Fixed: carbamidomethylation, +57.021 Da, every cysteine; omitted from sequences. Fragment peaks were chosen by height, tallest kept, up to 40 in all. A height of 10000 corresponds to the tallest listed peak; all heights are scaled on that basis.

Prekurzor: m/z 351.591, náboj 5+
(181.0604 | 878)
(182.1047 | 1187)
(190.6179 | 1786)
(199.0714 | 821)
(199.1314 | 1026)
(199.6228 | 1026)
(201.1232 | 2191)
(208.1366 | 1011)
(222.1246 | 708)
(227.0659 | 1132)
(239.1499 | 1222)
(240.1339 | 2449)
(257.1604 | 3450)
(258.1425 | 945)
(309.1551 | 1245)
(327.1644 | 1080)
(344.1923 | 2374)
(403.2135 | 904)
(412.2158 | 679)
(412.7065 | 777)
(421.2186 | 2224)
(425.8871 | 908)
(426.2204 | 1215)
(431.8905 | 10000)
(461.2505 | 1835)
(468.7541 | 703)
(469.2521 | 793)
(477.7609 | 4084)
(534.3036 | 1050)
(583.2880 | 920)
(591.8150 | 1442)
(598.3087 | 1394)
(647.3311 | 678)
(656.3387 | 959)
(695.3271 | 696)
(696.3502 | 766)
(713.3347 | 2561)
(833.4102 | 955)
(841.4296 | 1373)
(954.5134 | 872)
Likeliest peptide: KQSVEDILKDHWQK (prob. 0.99)
Calculated mass: 1752.9159 Da
Cleavages seen: 10 of 13
Source protein: Phosphoglucomutase-1 (PGM1, P36871)
Organism: Homo sapiens
Neutral mass: 1752.919 Da
Ions assigned: 239.1499 = b2-H2O | 240.1339 = b2-NH3 | 257.1604 = b2 | 258.1425 = y2-NH3 | 327.1644 = b3-NH3 | 344.1923 = b3 | 412.2158 = y6-H2O++ | 412.7065 = y6-NH3++ | 421.2186 = y6++ | 461.2505 = y3 | 468.7541 = y7-H2O++ | 469.2521 = y7-NH3++ | 477.7609 = y7++ | 534.3036 = y8++ | 591.8150 = y9++ | 598.3087 = y4 | 656.3387 = y10++ | 695.3271 = y5-H2O | 713.3347 = y5 | 841.4296 = y6 | 954.5134 = y7

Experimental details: Organism of origin: Homo sapiens. The sample: material: exosomes (extracellular vesicles) from AML blasts; clinical group: acute myeloid leukemia; method: LC-MS/MS, Q Exactive. The proteins had been digested by trypsin. MS/MS fragmentation: HCD.